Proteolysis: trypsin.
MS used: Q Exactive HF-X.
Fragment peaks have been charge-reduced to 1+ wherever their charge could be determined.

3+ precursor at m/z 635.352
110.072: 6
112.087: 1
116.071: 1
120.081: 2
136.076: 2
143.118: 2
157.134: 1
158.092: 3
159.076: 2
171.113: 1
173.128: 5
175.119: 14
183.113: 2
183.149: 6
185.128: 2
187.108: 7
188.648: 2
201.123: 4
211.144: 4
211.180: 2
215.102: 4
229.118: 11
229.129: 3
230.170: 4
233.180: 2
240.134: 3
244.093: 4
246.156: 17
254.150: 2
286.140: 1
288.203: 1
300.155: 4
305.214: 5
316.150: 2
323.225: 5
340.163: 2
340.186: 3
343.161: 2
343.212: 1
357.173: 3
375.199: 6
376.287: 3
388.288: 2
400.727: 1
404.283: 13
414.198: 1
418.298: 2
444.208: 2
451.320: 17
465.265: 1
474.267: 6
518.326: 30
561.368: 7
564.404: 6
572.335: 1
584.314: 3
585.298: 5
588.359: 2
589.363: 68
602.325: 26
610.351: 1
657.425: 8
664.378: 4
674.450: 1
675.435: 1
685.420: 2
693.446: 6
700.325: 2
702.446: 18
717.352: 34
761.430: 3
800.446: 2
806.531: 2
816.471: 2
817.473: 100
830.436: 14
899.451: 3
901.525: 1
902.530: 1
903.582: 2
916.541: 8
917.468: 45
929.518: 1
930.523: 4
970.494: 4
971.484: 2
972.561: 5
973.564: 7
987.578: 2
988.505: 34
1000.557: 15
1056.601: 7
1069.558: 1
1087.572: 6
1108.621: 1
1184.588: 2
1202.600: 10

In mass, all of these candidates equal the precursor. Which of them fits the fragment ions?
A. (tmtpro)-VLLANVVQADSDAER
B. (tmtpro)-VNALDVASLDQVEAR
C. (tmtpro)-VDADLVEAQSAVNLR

Pick B, (tmtpro)-VNALDVASLDQVEAR. The b and y ion matches total 3 for A, 18 for B and 3 for C.

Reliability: 0.99
Fragment ions: {"imm. R-17": 112.09, "internal-VA-28": 143.12, "internal-AL-28": 157.13, "y1-17": 158.09, "internal-AS": 159.08, "internal-VA": 171.11, "internal-SL-28": 173.13, "y1": 175.12, "internal-SL-18": 183.11, "internal-AL": 185.13, "internal-DV-28": 187.11, "internal-SL": 201.12, "internal-DV": 215.10, "internal-LD": 229.12, "y2-17": 229.13, "internal-DQ": 244.09, "y2": 246.16, "internal-DVA": 286.14, "internal-ALD": 300.16, "cleaved tag": 305.21, "internal-SLD": 316.15, "internal-DQV": 343.16, "y3": 375.20, "a1": 376.29, "b1": 404.28, "internal-NALD": 414.20, "internal-SLDQ": 444.21, "y4": 474.27, "b2": 518.33, "a3": 561.37, "b3-17": 572.34, "y5-18": 584.31, "y5-17": 585.30, "b3": 589.36, "y5": 602.33, "a4": 674.45, "b4-17": 685.42, "y6-17": 700.33, "b4": 702.45, "y6": 717.35, "b5-17": 800.45, "b5": 817.47, "y7": 830.44, "y8-18": 899.45, "b6": 916.54, "y8": 917.47, "y9-18": 970.49, "y9-17": 971.48, "b7": 987.58, "y9": 988.51, "b8-18": 1056.60, "y10-18": 1069.56, "y10": 1087.57, "y11-18": 1184.59, "y11": 1202.60}